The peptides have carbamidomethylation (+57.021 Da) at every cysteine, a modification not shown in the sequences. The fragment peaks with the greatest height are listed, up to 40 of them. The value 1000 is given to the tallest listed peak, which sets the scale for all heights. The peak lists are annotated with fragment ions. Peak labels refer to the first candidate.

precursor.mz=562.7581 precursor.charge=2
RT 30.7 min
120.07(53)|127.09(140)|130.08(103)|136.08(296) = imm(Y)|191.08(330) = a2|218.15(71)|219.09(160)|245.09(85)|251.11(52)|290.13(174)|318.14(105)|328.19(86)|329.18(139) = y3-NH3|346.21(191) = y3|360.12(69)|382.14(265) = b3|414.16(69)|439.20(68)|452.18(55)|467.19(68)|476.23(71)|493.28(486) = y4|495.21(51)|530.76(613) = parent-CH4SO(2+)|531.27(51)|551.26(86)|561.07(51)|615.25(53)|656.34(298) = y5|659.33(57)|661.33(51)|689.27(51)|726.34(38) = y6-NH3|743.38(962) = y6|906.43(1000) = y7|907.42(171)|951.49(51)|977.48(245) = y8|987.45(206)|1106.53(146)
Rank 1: M(+15.99)AYSYFQAK [0.99]
Formula: C52H73N11O15S | Calculated monoisotopic mass: 1123.5008 Da | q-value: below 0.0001 | Protein: Na(+)/H(+) exchange regulatory cofactor NHE-RF3 (Pdzk1, Q9JIL4) | Observed mass: 1123.502 Da | Residues whose order the peaks leave open: Q7-K9

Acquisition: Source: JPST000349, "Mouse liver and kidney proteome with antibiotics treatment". The sample was taken from Mus musculus. Sample conditions: material: kidney. Protease: trypsin. Acquisition was done on TripleTOF 5600.